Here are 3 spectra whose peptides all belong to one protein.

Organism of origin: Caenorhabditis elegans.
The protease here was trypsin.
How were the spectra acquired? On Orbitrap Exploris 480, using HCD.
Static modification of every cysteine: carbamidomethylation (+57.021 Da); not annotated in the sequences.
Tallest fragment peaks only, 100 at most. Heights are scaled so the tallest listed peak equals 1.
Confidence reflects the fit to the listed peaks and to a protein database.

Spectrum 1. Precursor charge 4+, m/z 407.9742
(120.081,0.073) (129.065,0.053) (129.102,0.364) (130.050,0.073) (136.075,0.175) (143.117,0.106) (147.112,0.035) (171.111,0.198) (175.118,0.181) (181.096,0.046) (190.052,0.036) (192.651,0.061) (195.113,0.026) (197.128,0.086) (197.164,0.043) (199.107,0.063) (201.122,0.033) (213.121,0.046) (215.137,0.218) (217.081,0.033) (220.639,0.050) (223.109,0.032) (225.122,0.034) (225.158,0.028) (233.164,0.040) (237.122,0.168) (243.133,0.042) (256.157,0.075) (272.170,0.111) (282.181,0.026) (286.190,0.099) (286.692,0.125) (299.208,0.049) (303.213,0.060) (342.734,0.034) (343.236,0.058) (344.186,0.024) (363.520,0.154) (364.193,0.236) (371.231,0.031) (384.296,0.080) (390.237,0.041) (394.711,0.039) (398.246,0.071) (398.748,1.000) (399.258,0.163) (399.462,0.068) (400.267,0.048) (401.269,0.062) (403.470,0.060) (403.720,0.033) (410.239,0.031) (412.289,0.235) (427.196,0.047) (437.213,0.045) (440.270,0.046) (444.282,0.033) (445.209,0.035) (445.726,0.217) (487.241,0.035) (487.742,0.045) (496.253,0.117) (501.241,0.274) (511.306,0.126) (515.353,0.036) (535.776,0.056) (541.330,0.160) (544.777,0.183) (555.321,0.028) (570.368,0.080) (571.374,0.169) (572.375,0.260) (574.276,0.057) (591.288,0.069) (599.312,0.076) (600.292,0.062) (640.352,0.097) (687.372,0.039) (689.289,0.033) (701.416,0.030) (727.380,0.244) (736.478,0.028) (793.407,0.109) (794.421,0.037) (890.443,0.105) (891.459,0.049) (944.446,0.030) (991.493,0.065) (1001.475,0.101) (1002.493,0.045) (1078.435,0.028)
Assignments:
- y(1) +R, 175.118
- y(2) +K, 303.213
- y(3) +H, 440.270
- y(3)²⁺, 220.639
- y(4) +A, 511.306
- y(4)²⁺, 256.157
- y(4)³⁺, 171.111
- y(5) +E, 640.352
- y(6) +S, 727.380
- y(6)²⁺, 364.193
- y(6)³⁺, 243.133
- y(7) +Y, 890.443
- y(7)²⁺, 445.726
- y(8) +T, 991.493
- y(8)²⁺, 496.253
- y(9)²⁺ +P, 544.777
- y(9)³⁺, 363.520
- b(3) +KLG, 299.208
- b(4) +I, 412.289
- b(5) +E, 541.330
- y(2)-NH3, 286.190
- y(7)-NH3²⁺, 437.213
- y(8)-H2O²⁺, 487.241
- y(8)-NH3²⁺, 487.742
- y(9)-H2O²⁺, 535.776
- y(10)-H2O²⁺, 600.292
- b(2)-NH3, 225.158
- b(3)-NH3, 282.181
- a(4), 384.296
- precursor-H2O⁴⁺, 403.470
- precursor-NH3⁴⁺, 403.720
- imm. Y, 136.075
Candidate: KLGIEPTYSEAHKR, probability 99%

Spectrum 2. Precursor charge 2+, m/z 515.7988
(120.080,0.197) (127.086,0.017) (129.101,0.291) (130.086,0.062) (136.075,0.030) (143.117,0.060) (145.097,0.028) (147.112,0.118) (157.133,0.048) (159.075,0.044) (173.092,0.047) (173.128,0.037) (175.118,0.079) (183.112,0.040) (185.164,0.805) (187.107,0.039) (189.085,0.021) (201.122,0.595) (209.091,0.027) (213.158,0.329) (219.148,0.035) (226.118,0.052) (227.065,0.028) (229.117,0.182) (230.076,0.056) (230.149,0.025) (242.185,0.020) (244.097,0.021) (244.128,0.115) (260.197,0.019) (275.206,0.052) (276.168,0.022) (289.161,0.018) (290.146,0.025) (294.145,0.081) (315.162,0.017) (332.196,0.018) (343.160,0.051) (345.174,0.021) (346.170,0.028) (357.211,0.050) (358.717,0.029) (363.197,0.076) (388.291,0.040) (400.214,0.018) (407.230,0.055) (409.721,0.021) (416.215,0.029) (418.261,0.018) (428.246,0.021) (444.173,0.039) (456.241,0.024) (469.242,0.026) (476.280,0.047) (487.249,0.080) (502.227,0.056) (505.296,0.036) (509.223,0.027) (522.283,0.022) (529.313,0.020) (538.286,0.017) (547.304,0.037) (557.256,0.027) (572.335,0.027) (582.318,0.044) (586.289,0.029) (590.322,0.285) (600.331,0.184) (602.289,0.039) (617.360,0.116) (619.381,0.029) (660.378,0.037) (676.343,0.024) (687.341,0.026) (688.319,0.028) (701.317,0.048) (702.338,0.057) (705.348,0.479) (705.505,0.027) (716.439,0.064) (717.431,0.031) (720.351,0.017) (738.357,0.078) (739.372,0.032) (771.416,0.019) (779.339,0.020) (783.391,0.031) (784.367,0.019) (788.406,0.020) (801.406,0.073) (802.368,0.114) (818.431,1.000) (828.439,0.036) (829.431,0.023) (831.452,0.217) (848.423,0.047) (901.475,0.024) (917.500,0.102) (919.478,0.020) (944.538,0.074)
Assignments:
- y(1) +R, 175.118
- y(2) +T, 276.168
- y(3) +S, 363.197
- y(4) +L, 476.280
- y(5) +N, 590.322
- y(6) +D, 705.348
- y(7) +I, 818.431
- y(7)²⁺, 409.721
- y(8) +V, 917.500
- b(2) +LV, 213.158
- y(3)-NH3, 346.170
- y(6)-H2O, 687.341
- y(6)-NH3, 688.319
- y(7)-NH3, 801.406
- b(5)-NH3, 538.286
- a(2), 185.164
- int. LS-CO, 173.128
- int. LS-H2O, 183.112
- int. ST, 189.085
- int. LS, 201.122
- int. ID, 229.117
- int. DN, 230.076
- int. NLS, 315.162
- int. IDN, 343.160
- int. NLST, 416.215
- int. IDNL, 456.241
Candidate: LVIDNLSTR, probability 99%

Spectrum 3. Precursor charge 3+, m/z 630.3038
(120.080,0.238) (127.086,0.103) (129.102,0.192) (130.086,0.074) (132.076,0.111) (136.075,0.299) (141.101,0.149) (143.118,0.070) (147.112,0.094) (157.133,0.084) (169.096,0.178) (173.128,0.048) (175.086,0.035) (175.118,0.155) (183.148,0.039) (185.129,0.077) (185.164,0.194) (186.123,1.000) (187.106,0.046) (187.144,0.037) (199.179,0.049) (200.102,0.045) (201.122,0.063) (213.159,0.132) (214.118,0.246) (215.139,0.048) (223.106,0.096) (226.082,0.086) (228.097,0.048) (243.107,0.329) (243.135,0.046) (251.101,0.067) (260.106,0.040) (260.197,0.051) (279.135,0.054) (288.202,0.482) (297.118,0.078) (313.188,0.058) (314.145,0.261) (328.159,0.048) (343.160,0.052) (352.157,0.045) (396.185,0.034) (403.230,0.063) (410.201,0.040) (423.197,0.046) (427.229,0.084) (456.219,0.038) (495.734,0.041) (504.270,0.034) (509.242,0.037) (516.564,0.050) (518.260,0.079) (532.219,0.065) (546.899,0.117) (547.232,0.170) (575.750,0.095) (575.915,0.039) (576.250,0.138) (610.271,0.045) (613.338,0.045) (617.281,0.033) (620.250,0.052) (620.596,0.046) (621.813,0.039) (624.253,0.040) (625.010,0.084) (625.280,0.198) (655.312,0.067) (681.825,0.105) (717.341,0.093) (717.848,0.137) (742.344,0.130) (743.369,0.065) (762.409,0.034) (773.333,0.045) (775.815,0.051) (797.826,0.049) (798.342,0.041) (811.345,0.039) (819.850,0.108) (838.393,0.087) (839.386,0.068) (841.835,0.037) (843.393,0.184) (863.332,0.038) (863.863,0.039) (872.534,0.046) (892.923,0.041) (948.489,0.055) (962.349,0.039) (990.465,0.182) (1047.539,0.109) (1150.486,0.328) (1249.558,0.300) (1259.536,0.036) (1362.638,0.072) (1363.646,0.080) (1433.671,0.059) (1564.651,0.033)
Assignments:
- y(1) +R, 175.118
- y(2) +L, 288.202
- y(3) +D, 403.230
- y(4) +D, 518.260
- y(5) +H, 655.312
- y(6) +S, 742.344
- y(7) +T, 843.393
- y(8) +F, 990.465
- y(8)²⁺, 495.734
- y(9) +C, 1150.486
- y(9)²⁺, 575.750
- y(10) +V, 1249.558
- y(10)²⁺, 625.280
- y(11) +I, 1362.638
- y(11)²⁺, 681.825
- y(12) +A, 1433.671
- y(12)²⁺, 717.341
- y(14)²⁺ +NQ, 838.393
- b(2) +NV, 214.118
- b(3) +N, 328.159
- b(4) +Q, 456.219
- b(5)-H2O, 509.242
- a(2), 186.123
- int. AI-CO, 157.133
- int. AI, 185.129
- int. IV-CO, 185.164
- int. QA, 200.102
- int. IV, 213.159
- int. NQ, 243.107
- int. VC, 260.106
- int. QAI, 313.188
- int. NQA, 314.145
- int. NQAI, 427.229
- imm. F, 120.080
- y(12)²⁺ iso1, 717.848
- y(11) iso1, 1363.646
Candidate: NVNQAIVCFTSHDDLR, probability 99%

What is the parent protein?
Probable splicing factor, arginine/serine-rich 2 (rsp-2, Q23120).

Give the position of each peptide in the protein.
LVIDNLSTR (114-122), KLGIEPTYSEAHKR (134-147), NVNQAIVCFTSHDDLR (148-163).

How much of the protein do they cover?
They cover 39 of 281 residues (14%).